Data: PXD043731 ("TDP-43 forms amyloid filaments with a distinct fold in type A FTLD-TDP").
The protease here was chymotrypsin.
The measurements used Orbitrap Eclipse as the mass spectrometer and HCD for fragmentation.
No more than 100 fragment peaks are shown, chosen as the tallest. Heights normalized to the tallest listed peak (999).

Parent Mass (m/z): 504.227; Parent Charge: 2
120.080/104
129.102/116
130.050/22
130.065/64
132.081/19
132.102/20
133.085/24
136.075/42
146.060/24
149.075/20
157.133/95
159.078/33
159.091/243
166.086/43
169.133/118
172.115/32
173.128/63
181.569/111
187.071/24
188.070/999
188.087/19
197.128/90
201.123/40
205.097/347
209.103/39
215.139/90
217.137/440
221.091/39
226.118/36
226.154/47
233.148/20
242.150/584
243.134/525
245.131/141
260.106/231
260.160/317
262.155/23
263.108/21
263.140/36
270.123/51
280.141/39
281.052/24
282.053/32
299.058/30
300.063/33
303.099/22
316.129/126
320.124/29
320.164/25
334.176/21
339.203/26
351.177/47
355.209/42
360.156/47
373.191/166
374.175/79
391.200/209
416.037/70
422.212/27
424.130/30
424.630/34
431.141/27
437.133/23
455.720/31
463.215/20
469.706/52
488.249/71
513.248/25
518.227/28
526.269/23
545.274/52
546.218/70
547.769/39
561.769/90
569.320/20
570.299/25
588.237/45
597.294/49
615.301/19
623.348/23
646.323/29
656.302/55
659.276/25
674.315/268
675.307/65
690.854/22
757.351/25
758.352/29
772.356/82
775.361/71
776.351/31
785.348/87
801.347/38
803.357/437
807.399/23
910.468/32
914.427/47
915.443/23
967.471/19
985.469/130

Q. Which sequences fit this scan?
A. KPFDGEEW - 99%

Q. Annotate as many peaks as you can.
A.
205.097 → y1
226.154 → b2
488.249 → b4
545.274 → b5
674.315 → b6
803.357 → b7
316.129 → y2-H2O
355.209 → b3-H2O
656.302 → b6-H2O
785.348 → b7-H2O
646.323 → a6
775.361 → a7
320.124 → int(FDG)
360.156 → int(PFD)
431.141 → int(DGEE)
546.218 → int(PFDGE)
120.080 → imm F
159.091 → imm W